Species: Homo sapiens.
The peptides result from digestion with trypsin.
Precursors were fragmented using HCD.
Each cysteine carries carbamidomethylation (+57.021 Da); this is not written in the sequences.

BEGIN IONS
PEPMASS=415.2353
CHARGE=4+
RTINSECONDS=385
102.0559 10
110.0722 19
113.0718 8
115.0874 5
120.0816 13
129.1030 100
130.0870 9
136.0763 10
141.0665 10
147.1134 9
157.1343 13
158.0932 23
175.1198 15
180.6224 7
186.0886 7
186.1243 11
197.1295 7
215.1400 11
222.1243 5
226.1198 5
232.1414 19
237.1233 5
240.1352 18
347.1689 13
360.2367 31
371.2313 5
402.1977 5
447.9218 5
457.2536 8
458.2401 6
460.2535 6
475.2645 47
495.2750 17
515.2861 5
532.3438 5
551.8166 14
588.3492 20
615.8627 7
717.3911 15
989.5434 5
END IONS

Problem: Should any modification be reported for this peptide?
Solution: Yes. To report: deamidation on N12.

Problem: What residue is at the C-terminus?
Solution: Lysine (K)

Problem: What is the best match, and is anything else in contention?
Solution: NAIEKLSGKEIN(deam)GRK (secure, 99%)

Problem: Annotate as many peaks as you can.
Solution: 147.1134 [y1], 360.2367 [y3], 180.6224 [y3(2+)], 475.2645 [y4], 588.3492 [y5], 717.3911 [y6], 989.5434 [y9], 495.2750 [y9(2+)], 551.8166 [y10(2+)], 615.8627 [y11(2+)], 186.0886 [b2], 129.1030 [y1-18], 130.0870 [y1-17], 457.2536 [y4-18], 458.2401 [y4-17], 158.0932 [a2], 371.2313 [int IEK], 402.1977 [int SGKE], 102.0559 [immonium E]